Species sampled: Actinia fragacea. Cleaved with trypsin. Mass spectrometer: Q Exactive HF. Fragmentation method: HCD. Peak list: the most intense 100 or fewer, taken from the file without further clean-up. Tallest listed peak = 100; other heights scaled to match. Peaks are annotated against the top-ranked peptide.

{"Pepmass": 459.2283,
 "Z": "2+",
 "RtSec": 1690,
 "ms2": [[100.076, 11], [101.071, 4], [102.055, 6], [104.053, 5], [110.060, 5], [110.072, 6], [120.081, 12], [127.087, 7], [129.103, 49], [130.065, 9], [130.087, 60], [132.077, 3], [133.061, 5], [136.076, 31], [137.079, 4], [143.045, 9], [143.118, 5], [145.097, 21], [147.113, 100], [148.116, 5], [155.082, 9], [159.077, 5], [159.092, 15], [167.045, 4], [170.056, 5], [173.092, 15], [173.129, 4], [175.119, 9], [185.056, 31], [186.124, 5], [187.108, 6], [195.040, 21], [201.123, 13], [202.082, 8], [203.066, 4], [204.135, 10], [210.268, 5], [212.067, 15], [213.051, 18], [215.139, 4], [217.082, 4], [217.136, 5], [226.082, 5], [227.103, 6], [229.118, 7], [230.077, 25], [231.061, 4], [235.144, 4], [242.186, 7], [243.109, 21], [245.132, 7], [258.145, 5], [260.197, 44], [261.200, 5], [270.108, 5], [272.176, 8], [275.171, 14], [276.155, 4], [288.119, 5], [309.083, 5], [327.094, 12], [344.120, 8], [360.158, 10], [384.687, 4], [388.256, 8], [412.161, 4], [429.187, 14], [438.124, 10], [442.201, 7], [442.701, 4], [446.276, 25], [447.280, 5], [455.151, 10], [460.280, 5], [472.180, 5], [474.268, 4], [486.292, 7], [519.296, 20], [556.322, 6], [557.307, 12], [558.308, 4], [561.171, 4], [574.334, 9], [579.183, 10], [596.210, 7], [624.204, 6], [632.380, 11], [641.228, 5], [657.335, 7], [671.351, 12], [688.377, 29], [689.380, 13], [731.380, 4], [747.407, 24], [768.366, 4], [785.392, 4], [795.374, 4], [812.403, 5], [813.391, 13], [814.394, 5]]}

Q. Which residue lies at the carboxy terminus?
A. K, that is, lysine.

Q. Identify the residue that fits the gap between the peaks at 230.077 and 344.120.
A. With a residue mass of 114.043, asparagine (N) matches the gap of 114.043.

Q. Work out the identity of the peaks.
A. 147.113: y1 +K; 260.197: y2 +L; 446.276: y3 +W; 574.334: y4 +Q; 688.377: y5 +N; 230.077: b2 +DN; 344.120: b3 +N; 472.180: b4 +Q; 129.103: y1-H2O; 130.087: y1-NH3; 242.186: y2-H2O; 556.322: y4-H2O; 557.307: y4-NH3; 671.351: y5-NH3; 785.392: y6-NH3; 212.067: b2-H2O; 213.051: b2-NH3; 327.094: b3-NH3; 455.151: b4-NH3; 641.228: b5-NH3; 202.082: a2; 429.187: NQW internal; 101.071: Q immonium; 159.092: W immonium; 148.116: y1 isotope; 261.200: y2 isotope; 447.280: y3 isotope; 558.308: y4-NH3 isotope; 689.380: y5 isotope

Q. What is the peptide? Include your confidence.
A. {"DNNQWLK": 0.99}

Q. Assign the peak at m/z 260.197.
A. m/z 260.197, ion y2, the last 2 residues (LK), charge 1+.

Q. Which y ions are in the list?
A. y1, y2, y3, y4 and y5.

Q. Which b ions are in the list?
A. b2, b3 and b4.